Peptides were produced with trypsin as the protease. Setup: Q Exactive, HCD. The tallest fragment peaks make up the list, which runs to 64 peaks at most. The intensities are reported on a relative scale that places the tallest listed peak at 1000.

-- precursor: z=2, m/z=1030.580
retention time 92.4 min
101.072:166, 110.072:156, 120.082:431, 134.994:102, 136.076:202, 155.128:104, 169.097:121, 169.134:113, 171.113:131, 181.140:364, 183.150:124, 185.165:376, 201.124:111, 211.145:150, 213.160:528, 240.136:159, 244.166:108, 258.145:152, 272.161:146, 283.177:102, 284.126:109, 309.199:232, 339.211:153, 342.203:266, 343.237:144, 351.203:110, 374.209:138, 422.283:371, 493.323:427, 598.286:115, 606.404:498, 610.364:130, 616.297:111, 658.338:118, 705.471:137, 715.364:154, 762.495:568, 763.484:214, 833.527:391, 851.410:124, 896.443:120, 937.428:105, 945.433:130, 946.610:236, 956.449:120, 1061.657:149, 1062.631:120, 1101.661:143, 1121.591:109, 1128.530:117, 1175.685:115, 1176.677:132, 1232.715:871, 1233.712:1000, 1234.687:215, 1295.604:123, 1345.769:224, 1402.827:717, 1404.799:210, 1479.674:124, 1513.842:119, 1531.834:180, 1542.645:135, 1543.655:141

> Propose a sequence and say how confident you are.
VIESTQGLGNDLAGVLALQR(+6.02) 99%

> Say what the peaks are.
181.14: y1+ | 309.20: y2+ | 422.28: y3+ | 493.32: y4+ | 606.40: y5+ | 705.47: y6+ | 762.50: y7+ | 833.53: y8+ | 946.61: y9+ | 1061.66: y10+ | 1175.69: y11+ | 1232.72: y12+ | 1402.83: y14+ | 213.16: b2+ | 342.20: b3+ | 658.34: b6+ | 715.36: b7+ | 1513.84: y15-NH3+ | 185.17: a2+ | 171.11: GL internal | 101.07: imm(Q) | 1233.71: y12+ isotope